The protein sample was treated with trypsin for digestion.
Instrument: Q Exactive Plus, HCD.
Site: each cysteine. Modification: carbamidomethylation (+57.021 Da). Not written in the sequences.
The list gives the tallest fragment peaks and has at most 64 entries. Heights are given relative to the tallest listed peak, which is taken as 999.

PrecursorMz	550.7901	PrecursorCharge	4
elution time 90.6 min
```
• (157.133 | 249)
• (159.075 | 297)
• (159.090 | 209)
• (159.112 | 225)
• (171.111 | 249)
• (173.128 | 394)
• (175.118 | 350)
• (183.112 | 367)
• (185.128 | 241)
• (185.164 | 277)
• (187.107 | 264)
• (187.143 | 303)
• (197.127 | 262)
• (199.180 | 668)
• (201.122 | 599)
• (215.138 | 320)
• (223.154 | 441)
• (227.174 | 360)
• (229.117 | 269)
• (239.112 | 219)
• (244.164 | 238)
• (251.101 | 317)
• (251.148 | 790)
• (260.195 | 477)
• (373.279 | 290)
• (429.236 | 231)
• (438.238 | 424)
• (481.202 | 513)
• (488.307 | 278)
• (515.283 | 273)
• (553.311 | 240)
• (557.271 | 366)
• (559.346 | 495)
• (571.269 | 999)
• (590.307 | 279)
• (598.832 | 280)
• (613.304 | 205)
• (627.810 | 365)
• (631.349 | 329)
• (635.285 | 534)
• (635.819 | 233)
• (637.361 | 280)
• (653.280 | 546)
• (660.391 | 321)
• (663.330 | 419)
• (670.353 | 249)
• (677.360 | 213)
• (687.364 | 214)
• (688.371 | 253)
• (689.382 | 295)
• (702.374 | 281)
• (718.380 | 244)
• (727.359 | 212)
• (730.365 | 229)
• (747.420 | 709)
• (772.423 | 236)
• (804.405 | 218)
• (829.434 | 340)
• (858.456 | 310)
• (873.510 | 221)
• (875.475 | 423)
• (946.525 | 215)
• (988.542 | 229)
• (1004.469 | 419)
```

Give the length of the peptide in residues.
The peptide is 20 residues long.

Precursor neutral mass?
Neutral mass = 4 × (m/z − 1.00728) = 2199.131 Da.

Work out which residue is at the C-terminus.
Lysine, K.

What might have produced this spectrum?
HLDDATLTHHLAQSTADLLK
Certainty: 99%
Competing matches: n/a

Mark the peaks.
260.195 -> y2, 373.279 -> y3, 187.143 -> y3^2, 488.307 -> y4, 559.346 -> y5, 660.391 -> y6, 747.420 -> y7, 875.475 -> y8, 438.238 -> y8^2, 946.525 -> y9, 598.832 -> y11^2, 688.371 -> y19^3, 251.148 -> b2, 481.202 -> b4, 653.280 -> b6, 1004.469 -> b9, 571.269 -> b10^2, 627.810 -> b11^2, 663.330 -> b12^2, 727.359 -> b13^2, 858.456 -> y8-NH3, 429.236 -> y8-H2O^2, 635.285 -> b6-H2O, 223.154 -> a2, 157.133 -> internal-LA-CO, 185.128 -> internal-LA, 197.127 -> internal-TL-H2O, 199.180 -> internal-LL-CO, 201.122 -> internal-LD-CO, 215.138 -> internal-TL, 227.174 -> internal-LL, 229.117 -> internal-LD, 239.112 -> internal-TH

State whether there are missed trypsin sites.
Zero.

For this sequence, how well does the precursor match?
+1.3 ppm, based on a calculated m/z of 550.7894.

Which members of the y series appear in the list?
y2, y3, y4, y5, y6, y7, y8, y9, y11 and y19.